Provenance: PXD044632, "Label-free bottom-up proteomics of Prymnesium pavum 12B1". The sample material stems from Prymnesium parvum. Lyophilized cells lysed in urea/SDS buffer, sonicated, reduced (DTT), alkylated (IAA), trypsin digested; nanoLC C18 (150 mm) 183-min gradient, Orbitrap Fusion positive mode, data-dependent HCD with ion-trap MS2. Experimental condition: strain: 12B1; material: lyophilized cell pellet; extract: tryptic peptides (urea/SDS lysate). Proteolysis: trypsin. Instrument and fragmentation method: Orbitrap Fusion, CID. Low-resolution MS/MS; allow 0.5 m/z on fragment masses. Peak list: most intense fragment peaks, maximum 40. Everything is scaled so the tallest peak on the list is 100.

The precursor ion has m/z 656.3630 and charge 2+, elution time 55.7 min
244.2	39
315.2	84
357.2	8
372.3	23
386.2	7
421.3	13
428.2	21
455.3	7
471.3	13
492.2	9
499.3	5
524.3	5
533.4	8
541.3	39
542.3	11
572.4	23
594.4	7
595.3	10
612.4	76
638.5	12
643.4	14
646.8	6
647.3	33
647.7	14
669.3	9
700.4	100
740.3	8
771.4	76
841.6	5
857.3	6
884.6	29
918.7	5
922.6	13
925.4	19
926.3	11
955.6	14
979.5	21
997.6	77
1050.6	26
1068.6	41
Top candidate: LDQALAGATVGAPK
Est. probability: 99%
Close rivals: none
Chemical formula: C57H98N16O19
Monoisotopic mass: 1310.7194 Da
Precursor error: -6.1 ppm
Source protein: LOV domain-containing protein (AB1Y20_009768, A0AB34K2J2)
Protein positions: 3570-3583
Residues whose order the peaks leave open: L1-Q3, P13-K14
Peak identities: y2+ 244.2, y3+ 315.2, b3+ 357.2, y4+ 372.3, y9++ 386.2, b4+ 428.2, y5+ 471.3, b5-NH3+ 524.3, y12-H2O++ 533.4, b5+ 541.3, b5+ iso1 542.3, y6+ 572.4, b6-H2O+ 594.4, b6-NH3+ 595.3, b6+ 612.4, y7+ 643.4, p-H2O++ 647.3, b7+ 669.3, y8+ 700.4, b8+ 740.3, y9+ 771.4, b9+ 841.6, y10+ 884.6, b10-H2O+ 922.6, y11+ 955.6, b11-H2O+ 979.5, b11+ 997.6, b12-H2O+ 1050.6, b12+ 1068.6